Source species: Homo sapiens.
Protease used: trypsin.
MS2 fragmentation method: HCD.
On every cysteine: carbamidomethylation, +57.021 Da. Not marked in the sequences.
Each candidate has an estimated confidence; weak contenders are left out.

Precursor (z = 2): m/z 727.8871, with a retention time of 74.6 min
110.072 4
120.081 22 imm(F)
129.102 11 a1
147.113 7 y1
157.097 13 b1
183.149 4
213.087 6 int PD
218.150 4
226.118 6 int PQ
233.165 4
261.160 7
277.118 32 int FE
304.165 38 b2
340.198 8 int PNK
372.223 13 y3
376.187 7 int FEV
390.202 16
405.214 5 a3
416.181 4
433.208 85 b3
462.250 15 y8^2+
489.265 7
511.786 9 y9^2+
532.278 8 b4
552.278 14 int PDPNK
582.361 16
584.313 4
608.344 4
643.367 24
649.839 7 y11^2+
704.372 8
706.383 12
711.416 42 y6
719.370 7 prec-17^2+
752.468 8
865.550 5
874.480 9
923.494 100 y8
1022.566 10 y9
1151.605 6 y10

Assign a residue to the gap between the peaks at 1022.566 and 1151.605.
A gap of 129.039 fits glutamate (E), residue mass 129.043.

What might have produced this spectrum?
1. (carb)-LFEVPDPNKPQK, 99%

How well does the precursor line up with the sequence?
Since the calculated m/z is 727.8855, the error works out to +2.1 ppm.

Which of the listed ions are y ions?
y1, y3, y6, y8, y9, y10 and y11.

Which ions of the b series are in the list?
b1, b2, b3 and b4.

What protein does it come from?
IQ motif and SEC7 domain-containing protein 1 (IQSEC1, Q6DN90), residues 759 to 770.